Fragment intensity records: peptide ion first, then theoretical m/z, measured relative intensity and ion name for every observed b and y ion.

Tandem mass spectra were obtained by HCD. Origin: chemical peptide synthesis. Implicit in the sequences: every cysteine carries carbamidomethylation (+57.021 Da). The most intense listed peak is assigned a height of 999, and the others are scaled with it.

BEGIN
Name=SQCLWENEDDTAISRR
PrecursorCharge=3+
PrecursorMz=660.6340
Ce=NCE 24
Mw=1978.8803
175.1190; 14 "y1+"
216.0979; 408 "b2+"
301.6903; 2 "y5++"
352.2141; 29 "y6++"
376.1285; 187 "b3+"
409.7276; 20 "y7++"
418.2521; 3 "y3+"
467.2411; 14 "y8++"
489.2126; 51 "b4+"
531.7623; 15 "y9++"
588.7838; 122 "y10++"
602.3733; 2 "y5+"
653.3051; 344 "y11++"
675.2919; 24 "b5+"
703.4210; 39 "y6+"
746.3448; 795 "y12++"
802.8868; 424 "y13++"
818.4479; 16 "y7+"
882.9021; 999 "y14++"
END

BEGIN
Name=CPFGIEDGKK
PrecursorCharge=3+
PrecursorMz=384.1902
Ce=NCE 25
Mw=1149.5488
147.1128; 281 "y1+"
166.6183; 240 "y3++"
224.1317; 120 "y4++"
258.0907; 44 "b2+"
275.2078; 82 "y2+"
288.6530; 108 "y5++"
332.2292; 313 "y3+"
345.1951; 47 "y6++"
373.7058; 240 "y7++"
405.1591; 151 "b3+"
447.2562; 582 "y4+"
462.1806; 999 "b4+"
495.7664; 446 "y9++"
502.7289; 21 "b9++"
575.2646; 372 "b5+"
576.2988; 460 "y5+"
689.3828; 36 "y6+"
704.3073; 32 "b6+"
746.4043; 197 "y7+"
893.4727; 58 "y8+"
END

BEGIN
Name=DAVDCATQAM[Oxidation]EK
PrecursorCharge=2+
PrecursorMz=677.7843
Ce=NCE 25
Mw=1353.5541
147.1128; 278 "y1+"
187.0713; 665 "b2+"
286.1397; 351 "b3+"
401.1667; 197 "b4+"
423.1908; 179 "y3+"
494.2279; 245 "y4+"
584.7523; 455 "y10++"
622.2865; 167 "y5+"
632.2344; 171 "b6+"
723.3342; 584 "y6+"
794.3713; 456 "y7+"
954.4019; 366 "y8+"
1069.4288; 999 "y9+"
END

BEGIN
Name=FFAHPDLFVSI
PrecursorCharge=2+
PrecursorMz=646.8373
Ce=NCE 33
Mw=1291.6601
110.0706; 153 "H immonium"
132.1019; 383 "y1+"
219.1339; 999 "y2+"
295.1441; 39 "b2+"
318.2024; 25 "y3+"
358.1635; 21 "b6++"
366.1812; 22 "b3+"
414.7056; 27 "b7++"
488.2398; 22 "b8++"
503.2401; 392 "b4+"
573.3031; 9 "y10++"
581.2900; 13 "b10++"
600.2929; 14 "b5+"
715.3198; 142 "b6+"
790.4345; 8 "y7+"
828.4039; 487 "b7+"
975.4723; 779 "b8+"
1074.5408; 240 "b9+"
1161.5728; 42 "b10+"
END

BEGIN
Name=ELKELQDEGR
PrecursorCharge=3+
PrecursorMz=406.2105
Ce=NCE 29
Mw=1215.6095
175.1190; 96 "y1+"
181.0951; 2 "y3++"
232.1404; 485 "y2+"
238.6086; 19 "y4++"
243.1339; 16 "b2+"
302.6379; 5 "y5++"
361.1830; 541 "y3+"
371.2289; 67 "b3+"
476.2100; 999 "y4+"
487.7487; 124 "y8++"
500.2715; 33 "b4+"
544.2908; 20 "y9++"
604.2686; 106 "y5+"
717.3526; 49 "y6+"
846.3952; 52 "y7+"
END

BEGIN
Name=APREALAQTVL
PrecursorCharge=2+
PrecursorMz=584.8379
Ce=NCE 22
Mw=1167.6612
132.1019; 34 "y1+"
231.1703; 271 "y2+"
319.6847; 5 "b6++"
325.1983; 20 "b3+"
332.2180; 109 "y3+"
355.2032; 8 "b7++"
419.2325; 203 "b8++"
454.2408; 18 "b4+"
460.2766; 65 "y4+"
469.7563; 999 "b9++"
519.2905; 956 "b10++"
525.2780; 36 "b5+"
531.3137; 34 "y5+"
549.3193; 10 "y10++"
638.3621; 140 "b6+"
644.3978; 6 "y6+"
709.3992; 152 "b7+"
837.4577; 345 "b8+"
938.5054; 448 "b9+"
1037.5739; 45 "b10+"
END

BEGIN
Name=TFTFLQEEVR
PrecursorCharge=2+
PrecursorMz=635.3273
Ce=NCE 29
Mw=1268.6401
175.1190; 72 "y1+"
249.1234; 508 "b2+"
274.1874; 112 "y2+"
350.1711; 158 "b3+"
387.2112; 34 "y6++"
403.2299; 67 "y3+"
460.7455; 21 "y7++"
497.2395; 24 "b4+"
511.2693; 41 "y8++"
532.2725; 183 "y4+"
584.8035; 7 "y9++"
610.3235; 9 "b5+"
660.3311; 535 "y5+"
738.3821; 6 "b6+"
773.4152; 634 "y6+"
920.4836; 530 "y7+"
1021.5313; 999 "y8+"
1168.5997; 10 "y9+"
END

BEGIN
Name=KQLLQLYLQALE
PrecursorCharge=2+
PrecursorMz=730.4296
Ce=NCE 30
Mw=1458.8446
148.0604; 460 "y1+"
257.1608; 33 "b2+"
261.1445; 999 "y2+"
332.1816; 147 "y3+"
362.7394; 24 "b6++"
370.2449; 146 "b3+"
444.2711; 263 "b7++"
460.2402; 130 "y4+"
483.3289; 231 "b4+"
500.8131; 290 "b8++"
564.8424; 371 "b9++"
573.3243; 80 "y5+"
600.3610; 844 "b10++"
611.3875; 226 "b5+"
656.9030; 19 "b11++"
724.4716; 386 "b6+"
736.3876; 40 "y6+"
849.4716; 31 "y7+"
887.5349; 551 "b7+"
977.5302; 17 "y8+"
1000.6190; 392 "b8+"
1128.6776; 327 "b9+"
1199.7147; 762 "b10+"
1312.7987; 35 "b11+"
END

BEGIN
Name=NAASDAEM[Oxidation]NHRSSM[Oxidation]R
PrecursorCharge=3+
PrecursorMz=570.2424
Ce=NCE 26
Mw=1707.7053
175.1190; 11 "y1+"
186.0873; 337 "b2+"
257.1244; 137 "b3+"
344.1565; 12 "b4+"
525.7320; 12 "y8++"
590.2533; 53 "y9++"
625.7719; 142 "y10++"
683.2853; 207 "y11++"
726.8013; 781 "y12++"
762.3199; 999 "y13++"
797.8385; 64 "y14++"
END